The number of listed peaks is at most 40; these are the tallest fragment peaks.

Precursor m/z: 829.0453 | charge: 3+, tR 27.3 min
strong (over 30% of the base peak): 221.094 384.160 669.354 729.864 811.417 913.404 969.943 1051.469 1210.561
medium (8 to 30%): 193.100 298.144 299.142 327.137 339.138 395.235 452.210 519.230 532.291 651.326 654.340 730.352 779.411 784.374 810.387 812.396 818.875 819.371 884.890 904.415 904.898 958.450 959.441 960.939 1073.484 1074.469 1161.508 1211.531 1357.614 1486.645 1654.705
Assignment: YGYYLGNPAEFHDSSDHHTFK
Confidence: 99%
Molecular formula: C114H149N29O35
Calculated monoisotopic mass: 2484.0771 Da
Explained intensity: 73%
Cleavages seen: 15 of 20
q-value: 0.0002
From protein: Reticulocalbin-1 (RCN1, Q15293)
Residues: 145-165
Taxon: Homo sapiens
Order not shown by the fragments: P8-A9, F11-H12, T19-K21
Matched peaks:
193.100  a2
221.094  b2
298.144  int PAE
299.142  int YY-CO
327.137  int YY
384.160  b3
395.235  y3
532.291  y4
651.326  y5-H2O
669.354  y5
784.374  y6
818.875  y14-H2O^2
819.371  y14-NH3^2
884.890  y15^2
904.415  y16-H2O^2
904.898  y16-NH3^2
913.404  y16^2
958.450  y8
960.939  y17-H2O^2
969.943  y17^2
1051.469  y18^2
1073.484  y9
1161.508  y20^2
1357.614  y11
1486.645  y12
1654.705  y14

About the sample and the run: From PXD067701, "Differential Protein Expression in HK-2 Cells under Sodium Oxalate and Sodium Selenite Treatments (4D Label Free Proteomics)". The sample material stems from Homo sapiens. Sample details: strain: HK-2; material: cells. The protein sample was treated with trypsin for digestion. Instrument used: Q Exactive. Fragmentation used: HCD.